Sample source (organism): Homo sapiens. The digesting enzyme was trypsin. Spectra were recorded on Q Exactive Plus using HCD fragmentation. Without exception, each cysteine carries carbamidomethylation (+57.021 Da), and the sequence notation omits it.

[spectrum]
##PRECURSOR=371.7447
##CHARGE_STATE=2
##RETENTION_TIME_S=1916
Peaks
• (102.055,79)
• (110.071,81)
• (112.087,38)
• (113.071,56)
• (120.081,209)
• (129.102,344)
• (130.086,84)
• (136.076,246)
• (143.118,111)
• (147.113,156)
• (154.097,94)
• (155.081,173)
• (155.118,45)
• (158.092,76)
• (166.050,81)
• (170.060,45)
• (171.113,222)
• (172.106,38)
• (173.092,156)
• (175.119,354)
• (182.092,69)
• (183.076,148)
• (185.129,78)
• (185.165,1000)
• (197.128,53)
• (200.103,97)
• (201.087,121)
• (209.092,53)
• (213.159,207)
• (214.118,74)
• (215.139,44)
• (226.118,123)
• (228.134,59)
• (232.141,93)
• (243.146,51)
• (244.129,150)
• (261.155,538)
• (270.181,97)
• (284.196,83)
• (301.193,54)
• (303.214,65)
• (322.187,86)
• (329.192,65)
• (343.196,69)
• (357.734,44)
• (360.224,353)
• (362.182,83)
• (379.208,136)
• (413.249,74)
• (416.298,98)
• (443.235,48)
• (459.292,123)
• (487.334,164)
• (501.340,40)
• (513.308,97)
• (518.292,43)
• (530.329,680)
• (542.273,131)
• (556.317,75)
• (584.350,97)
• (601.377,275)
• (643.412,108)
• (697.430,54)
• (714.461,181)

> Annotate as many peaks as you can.
y1	147.113
y2	261.155
y3	360.224
y4	459.292
y5	530.329
y6	643.412
b2	213.159
b3	284.196
y1-H2O	129.102
y1-NH3	130.086
y2-H2O	243.146
y2-NH3	244.129
y3-NH3	343.196
y5-NH3	513.308
a2	185.165
int. AV-CO	143.118
int. AV	171.113
int. IA	185.129
int. VN	214.118
int. AVV	270.181

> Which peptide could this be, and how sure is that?
VIAVVNK (99%)

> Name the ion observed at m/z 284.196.
Peak at m/z 284.196, assigned b3: the first 3 residues (VIA), charge 1+.

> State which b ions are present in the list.
b2 and b3.

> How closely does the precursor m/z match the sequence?
0.0 ppm, based on a calculated m/z of 371.7447.